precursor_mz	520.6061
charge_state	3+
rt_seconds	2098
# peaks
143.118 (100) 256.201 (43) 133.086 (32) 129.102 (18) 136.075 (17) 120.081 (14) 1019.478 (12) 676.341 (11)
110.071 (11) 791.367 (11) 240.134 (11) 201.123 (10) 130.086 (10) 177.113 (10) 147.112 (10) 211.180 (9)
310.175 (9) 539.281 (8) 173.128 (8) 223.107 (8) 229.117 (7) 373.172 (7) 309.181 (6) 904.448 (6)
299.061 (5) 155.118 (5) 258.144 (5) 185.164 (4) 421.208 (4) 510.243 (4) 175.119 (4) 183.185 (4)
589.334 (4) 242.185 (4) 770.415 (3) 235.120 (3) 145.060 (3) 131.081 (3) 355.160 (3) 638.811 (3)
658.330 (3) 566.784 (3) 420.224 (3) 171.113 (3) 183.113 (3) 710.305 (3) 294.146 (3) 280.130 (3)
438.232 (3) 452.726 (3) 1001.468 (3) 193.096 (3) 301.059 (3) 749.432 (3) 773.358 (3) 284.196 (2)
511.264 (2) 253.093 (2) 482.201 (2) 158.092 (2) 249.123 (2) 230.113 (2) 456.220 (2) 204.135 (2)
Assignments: H immonium = 110.07; y1-H2O = 129.10; y1-NH3 = 130.09; Y immonium = 136.08; a1 = 143.12; int GS = 145.06; y1 = 147.11; b1 = 171.11; int SI-CO = 173.13; int SI-H2O = 183.11; int SI = 201.12; int ID = 229.12; int TQ = 230.11; int LGS-H2O = 240.13; int DH = 253.09; a2 = 256.20; int LGS = 258.14; b2 = 284.20; y2 = 310.18; int GSID = 373.17; y3-H2O = 420.22; y3-NH3 = 421.21; y3 = 438.23; y7++ = 452.73; int DHTQ = 482.20; y8++ = 510.24; b9++ = 511.26; y4 = 539.28; y9++ = 566.78; y11++ = 638.81; y5-H2O = 658.33; y5 = 676.34; y6-H2O = 773.36; y6 = 791.37; y7 = 904.45; y8-H2O = 1001.47; y8 = 1019.48
Likeliest peptide: (cam)-LLGSIDIDHTQYK - highly likely, 90%
Calculated mass: 1558.7991 Da
Precursor mass error: -1.7 ppm
Measured neutral mass: 1558.796 Da
Order not shown by the fragments: G3-S4

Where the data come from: Cleaved with trypsin. Fragmentation was carried out by HCD.